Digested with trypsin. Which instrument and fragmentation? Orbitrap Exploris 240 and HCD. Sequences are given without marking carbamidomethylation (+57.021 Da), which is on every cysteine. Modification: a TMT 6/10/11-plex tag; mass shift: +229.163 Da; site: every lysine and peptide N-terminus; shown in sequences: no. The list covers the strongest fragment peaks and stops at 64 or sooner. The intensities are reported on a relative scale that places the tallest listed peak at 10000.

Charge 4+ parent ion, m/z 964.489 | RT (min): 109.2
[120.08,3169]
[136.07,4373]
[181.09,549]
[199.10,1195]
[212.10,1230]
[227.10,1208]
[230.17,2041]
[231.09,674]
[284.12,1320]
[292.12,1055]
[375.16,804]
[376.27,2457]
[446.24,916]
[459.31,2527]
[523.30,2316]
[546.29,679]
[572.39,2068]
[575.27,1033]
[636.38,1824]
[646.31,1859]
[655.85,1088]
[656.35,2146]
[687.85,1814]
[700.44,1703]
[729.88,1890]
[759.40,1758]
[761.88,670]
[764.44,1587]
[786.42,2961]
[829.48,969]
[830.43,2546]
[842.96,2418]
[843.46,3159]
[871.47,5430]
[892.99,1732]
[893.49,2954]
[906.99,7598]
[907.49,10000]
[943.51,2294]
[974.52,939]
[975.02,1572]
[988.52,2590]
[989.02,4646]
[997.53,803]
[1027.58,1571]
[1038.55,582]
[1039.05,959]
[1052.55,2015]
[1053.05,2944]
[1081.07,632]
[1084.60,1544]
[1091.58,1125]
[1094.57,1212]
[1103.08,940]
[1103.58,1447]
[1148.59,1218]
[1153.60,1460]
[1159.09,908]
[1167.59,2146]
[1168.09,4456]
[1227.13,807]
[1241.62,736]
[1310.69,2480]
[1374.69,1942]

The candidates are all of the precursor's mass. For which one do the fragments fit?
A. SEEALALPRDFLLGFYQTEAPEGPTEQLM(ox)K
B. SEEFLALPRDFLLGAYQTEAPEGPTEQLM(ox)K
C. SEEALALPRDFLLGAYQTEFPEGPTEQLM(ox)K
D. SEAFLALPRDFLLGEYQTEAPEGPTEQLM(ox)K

SEEALALPRDFLLGAYQTEFPEGPTEQLM(ox)K, choice C.

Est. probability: 99%
Fragment matches:
376.27	y1
523.30	y2
636.38	y3
764.44	y4
1091.58	y7
546.29	y7^2+
1148.59	y8
1374.69	y10
687.85	y10^2+
446.24	b2
575.27	b3
646.31	b4
759.40	b5
830.43	b6
943.51	b7
656.35	b10^2+
729.88	b11^2+
786.42	b12^2+
842.96	b13^2+
871.47	b14^2+
906.99	b15^2+
988.52	b16^2+
1052.55	b17^2+
1103.08	b18^2+
1167.59	b19^2+
459.31	y2-CH4SO
572.39	y3-CH4SO
700.44	y4-CH4SO
829.48	y5-CH4SO
1027.58	y7-CH4SO
1084.60	y8-CH4SO
1310.69	y10-CH4SO
655.85	y10-CH4SO^2+
1094.57	b18-NH3^2+
1159.09	b19-NH3^2+
181.09	int PT-H2O
199.10	int PT
227.10	int PE
231.09	int TE
284.12	int PEG
292.12	int YQ
120.08	imm(F)
136.07	imm(Y)
230.17	whole tag
843.46	b13^2+ isotope
907.49	b15^2+ isotope
989.02	b16^2+ isotope
1053.05	b17^2+ isotope
1103.58	b18^2+ isotope
1168.09	b19^2+ isotope